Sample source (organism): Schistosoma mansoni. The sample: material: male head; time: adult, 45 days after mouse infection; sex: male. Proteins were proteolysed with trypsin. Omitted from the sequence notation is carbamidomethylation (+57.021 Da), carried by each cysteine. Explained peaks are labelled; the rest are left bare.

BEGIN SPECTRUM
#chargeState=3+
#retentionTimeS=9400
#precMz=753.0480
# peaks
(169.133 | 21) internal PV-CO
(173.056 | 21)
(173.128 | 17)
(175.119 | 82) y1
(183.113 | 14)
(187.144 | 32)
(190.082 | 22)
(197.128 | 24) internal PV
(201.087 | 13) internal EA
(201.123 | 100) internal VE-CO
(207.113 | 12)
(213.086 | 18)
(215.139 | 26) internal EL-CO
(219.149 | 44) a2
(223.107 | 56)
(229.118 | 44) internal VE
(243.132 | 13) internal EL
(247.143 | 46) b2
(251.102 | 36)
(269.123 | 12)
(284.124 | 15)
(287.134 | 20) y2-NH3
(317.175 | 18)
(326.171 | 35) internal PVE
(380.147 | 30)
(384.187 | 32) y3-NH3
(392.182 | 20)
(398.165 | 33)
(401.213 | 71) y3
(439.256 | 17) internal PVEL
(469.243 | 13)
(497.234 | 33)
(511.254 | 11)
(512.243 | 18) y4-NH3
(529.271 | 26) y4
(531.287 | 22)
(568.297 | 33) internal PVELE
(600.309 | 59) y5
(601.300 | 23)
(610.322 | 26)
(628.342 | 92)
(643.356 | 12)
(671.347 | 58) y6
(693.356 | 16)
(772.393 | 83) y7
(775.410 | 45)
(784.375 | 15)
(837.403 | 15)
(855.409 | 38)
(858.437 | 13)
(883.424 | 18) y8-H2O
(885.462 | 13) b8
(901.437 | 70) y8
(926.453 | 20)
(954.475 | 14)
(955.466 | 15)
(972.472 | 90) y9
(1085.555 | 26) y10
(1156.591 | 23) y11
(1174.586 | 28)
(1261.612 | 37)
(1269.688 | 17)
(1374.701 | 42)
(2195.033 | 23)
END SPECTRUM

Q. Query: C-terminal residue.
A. That is arginine (R).

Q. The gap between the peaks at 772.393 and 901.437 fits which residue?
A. Peak-to-peak difference 129.044; matches glutamate (E), residue mass 129.043.

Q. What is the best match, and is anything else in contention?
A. {"VFAPVELESEALAETAAQPER": "firm"}

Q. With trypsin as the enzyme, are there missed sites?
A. No site was missed.

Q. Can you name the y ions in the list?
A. y1, y3, y4, y5, y6, y7, y8, y9, y10 and y11.

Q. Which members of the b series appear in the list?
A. b2 and b8.